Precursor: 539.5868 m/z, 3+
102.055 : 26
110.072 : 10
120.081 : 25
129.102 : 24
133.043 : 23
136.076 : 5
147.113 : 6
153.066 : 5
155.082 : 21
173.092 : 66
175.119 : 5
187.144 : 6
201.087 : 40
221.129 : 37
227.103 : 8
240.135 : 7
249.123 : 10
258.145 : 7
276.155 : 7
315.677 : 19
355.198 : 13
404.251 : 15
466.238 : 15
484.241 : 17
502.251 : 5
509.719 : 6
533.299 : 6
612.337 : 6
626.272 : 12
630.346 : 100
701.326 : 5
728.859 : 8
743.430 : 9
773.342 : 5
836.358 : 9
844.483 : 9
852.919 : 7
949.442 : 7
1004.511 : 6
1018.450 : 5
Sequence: AKLWAC[+57.0215]NFC[+57.0215]YQR
Match probability: 0.90
Modifications: carbamidomethylation on C6 and carbamidomethylation on C9 | Matched intensity: 14% | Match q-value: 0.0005 | Species: Mus musculus | Precursor neutral mass: 1615.739 Da
Interpreted peaks:
| m/z | ion |
|---|---|
| 120.081 | immonium F |
| 133.043 | immonium C(cam) |
| 136.076 | immonium Y |
| 175.119 | y1 |
| 466.238 | y3 |
| 626.272 | y4 |
| 773.342 | y5 |

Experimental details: The sample was prepared from Mus musculus. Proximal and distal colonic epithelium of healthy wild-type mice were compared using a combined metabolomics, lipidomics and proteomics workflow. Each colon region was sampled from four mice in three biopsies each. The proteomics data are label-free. Cleavage enzyme: trypsin. Measured on Q Exactive HF-X (HCD).